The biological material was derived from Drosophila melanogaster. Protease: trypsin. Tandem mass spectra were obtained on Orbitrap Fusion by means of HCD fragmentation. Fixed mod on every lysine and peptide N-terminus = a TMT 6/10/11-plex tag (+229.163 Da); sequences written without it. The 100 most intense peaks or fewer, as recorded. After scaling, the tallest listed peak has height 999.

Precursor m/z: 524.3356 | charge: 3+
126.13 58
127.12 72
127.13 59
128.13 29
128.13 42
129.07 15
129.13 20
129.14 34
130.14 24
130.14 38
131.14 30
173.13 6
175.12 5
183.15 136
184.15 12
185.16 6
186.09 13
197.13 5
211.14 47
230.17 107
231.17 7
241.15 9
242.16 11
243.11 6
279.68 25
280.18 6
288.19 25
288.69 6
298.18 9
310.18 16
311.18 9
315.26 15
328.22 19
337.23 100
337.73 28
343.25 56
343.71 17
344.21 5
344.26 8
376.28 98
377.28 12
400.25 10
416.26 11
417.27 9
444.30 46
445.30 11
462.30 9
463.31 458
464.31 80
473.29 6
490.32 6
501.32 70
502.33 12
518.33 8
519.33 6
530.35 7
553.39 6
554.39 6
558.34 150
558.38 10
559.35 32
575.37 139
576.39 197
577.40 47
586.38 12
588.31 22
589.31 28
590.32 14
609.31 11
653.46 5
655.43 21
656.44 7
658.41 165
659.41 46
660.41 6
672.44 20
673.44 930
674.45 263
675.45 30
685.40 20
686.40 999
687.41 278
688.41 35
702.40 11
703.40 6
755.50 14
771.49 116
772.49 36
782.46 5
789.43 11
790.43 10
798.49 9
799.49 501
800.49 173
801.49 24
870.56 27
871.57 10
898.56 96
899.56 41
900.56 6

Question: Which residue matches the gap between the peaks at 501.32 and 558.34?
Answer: Gap: 57.02 | Match: glycine (G) | Residue mass: 57.02

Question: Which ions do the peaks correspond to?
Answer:
m/z 126.13: reporter
m/z 127.12: reporter
m/z 127.13: reporter
m/z 128.13: reporter
m/z 128.13: reporter
m/z 129.13: reporter
m/z 129.14: reporter
m/z 130.14: reporter
m/z 130.14: reporter
m/z 131.14: reporter
m/z 183.15: int PL-CO
m/z 184.15: int PL-CO iso1
m/z 186.09: int GQ
m/z 197.13: int VP
m/z 211.14: int PL
m/z 230.17: cleaved tag
m/z 231.17: cleaved tag iso1
m/z 243.11: int GGQ
m/z 298.18: int PLS
m/z 315.26: a(1)
m/z 328.22: y(4)-H2O 2+
m/z 337.23: y(4) 2+
m/z 337.73: y(4) 2+ iso1
m/z 343.25: b(1)
m/z 344.26: b(1) iso1
m/z 376.28: y(1)
m/z 377.28: y(1) iso1
m/z 444.30: b(2)
m/z 445.30: y(2)-H2O
m/z 463.31: y(2)
m/z 464.31: y(2) iso1
m/z 501.32: b(3)
m/z 502.33: b(3) iso1
m/z 518.33: precursor-H2O 3+
m/z 530.35: a(4)
m/z 558.34: b(4)
m/z 558.38: y(3)-H2O
m/z 559.35: b(4) iso1
m/z 576.39: y(3)
m/z 577.40: y(3) iso1
m/z 655.43: y(4)-H2O
m/z 656.44: y(4)-H2O iso1
m/z 658.41: a(5)
m/z 659.41: a(5) iso1
m/z 660.41: a(5) iso2
m/z 673.44: y(4)
m/z 674.45: y(4) iso1
m/z 675.45: y(4) iso2
m/z 686.40: b(5)
m/z 687.41: b(5) iso1
m/z 688.41: b(5) iso2
m/z 771.49: a(6)
m/z 772.49: a(6) iso1
m/z 782.46: b(6)-NH3
m/z 799.49: b(6)
m/z 800.49: b(6) iso1
m/z 801.49: b(6) iso2
m/z 870.56: a(7)
m/z 871.57: a(7) iso1
m/z 898.56: b(7)
m/z 899.56: b(7) iso1
m/z 900.56: b(7) iso2

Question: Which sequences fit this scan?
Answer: LTGGQLVPLSK
Estimated confidence: 0.99
Also possible: none

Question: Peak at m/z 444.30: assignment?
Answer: m/z 444.30 is due to b(2), that is, the first 2 residues (LT), charge 1+.

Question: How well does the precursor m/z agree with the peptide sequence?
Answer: The expected m/z is 524.3359, making the error -0.6 ppm.

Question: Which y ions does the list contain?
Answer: y1, y2, y3 and y4.

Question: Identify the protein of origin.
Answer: trypsin (CG4653-RA, B9EQZ1), residues 93 to 103; number of other genes with the same peptide: 1.